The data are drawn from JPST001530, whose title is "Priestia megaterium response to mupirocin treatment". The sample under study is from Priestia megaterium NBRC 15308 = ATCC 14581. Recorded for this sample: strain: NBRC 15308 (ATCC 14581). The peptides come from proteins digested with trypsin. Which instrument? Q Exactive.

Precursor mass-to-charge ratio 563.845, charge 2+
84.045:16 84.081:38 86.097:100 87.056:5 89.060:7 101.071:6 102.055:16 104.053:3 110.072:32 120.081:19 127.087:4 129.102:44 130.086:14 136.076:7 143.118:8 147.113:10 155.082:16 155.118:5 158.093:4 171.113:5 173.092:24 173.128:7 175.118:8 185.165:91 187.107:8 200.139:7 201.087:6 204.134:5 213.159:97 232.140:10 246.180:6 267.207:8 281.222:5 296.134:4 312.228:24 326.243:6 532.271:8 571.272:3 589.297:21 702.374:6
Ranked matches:
* VIVLIGPSGSGK	0.99
Chemical formula: C51H91N13O15 | Explained intensity: 71% | Bond coverage: 7 of 11 | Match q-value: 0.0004 | Species: Priestia megaterium | Residues whose order the peaks leave open: V1-I2, P7-S10
Marked peaks: imm. K-NH3 = 84.081; imm. L/I = 86.097; internal-GP-CO = 127.087; y1-H2O = 129.102; y1-NH3 = 130.086; internal-IG-CO = 143.118; y1 = 147.113; internal-GP = 155.082; internal-IG = 171.113; a2 = 185.165; y2-NH3 = 187.107; y2 = 204.134; b2 = 213.159; b3 = 312.228; internal-IVL = 326.243; y6 = 532.271; y7 = 589.297; y8 = 702.374